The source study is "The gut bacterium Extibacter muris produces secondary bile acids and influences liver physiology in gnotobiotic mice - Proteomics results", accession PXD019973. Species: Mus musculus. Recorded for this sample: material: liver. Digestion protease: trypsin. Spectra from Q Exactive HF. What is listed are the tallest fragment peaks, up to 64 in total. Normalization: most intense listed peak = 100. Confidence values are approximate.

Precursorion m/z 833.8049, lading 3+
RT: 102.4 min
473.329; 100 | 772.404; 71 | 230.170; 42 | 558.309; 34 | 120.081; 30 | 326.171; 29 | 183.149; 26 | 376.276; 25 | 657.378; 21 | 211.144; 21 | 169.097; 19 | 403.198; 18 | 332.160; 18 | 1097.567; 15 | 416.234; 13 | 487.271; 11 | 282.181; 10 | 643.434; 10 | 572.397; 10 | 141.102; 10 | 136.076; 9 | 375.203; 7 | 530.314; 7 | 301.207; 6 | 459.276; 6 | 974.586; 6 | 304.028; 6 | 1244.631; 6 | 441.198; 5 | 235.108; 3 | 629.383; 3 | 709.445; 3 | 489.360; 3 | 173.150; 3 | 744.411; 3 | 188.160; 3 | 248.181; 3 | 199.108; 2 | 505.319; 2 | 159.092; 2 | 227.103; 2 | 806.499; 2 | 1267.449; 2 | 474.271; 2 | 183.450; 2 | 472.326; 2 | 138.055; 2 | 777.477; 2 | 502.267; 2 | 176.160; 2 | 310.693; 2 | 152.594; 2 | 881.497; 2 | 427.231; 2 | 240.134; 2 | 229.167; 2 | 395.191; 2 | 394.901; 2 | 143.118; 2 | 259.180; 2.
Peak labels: {"F immonium": 120.081, "Y immonium": 136.076, "int. AP-CO": 141.102, "int. AP": 169.097, "int. PI-CO": 183.149, "int. PI": 211.144, "whole tag": 230.170, "int. AY": 235.108, "int. APA": 240.134, "int. PLA": 282.181, "b1": 301.207, "int. DPI": 326.171, "int. PAY": 332.160, "y1": 376.276, "int. APAY": 403.198, "b2": 416.234, "int. DPID": 441.198, "a3": 459.276, "y2": 473.329, "b3": 487.271, "int. PAYAV": 502.267, "a4": 530.314, "b4": 558.309, "y3": 572.397, "a5": 629.383, "y4": 643.434, "b5": 657.378, "a6": 744.411, "b6": 772.404, "y5": 806.499, "y7": 974.586, "b9": 1097.567, "b10": 1244.631}
Peptide: (tmt)-ADAAVDPIDFPLAPAYAVPK(tmt) (confidence 0.99)
Mods: a TMT 6/10/11-plex tag on the N-terminus and a TMT 6/10/11-plex tag on K20
Molecular formula: C112[13C]8H185N23[15N]2O32
Matched intensity: 90%
Cleavages seen: 14 of 19
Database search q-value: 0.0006
Source protein: Acetyl-CoA acetyltransferase, mitochondrial (Acat1, Q8QZT1)
Position in protein: 313-332
Protein's organism: Mus musculus
Cleavage: one end was not made by the enzyme
Residues the ladder does not order: P7-D9, P11-A13, P14-A15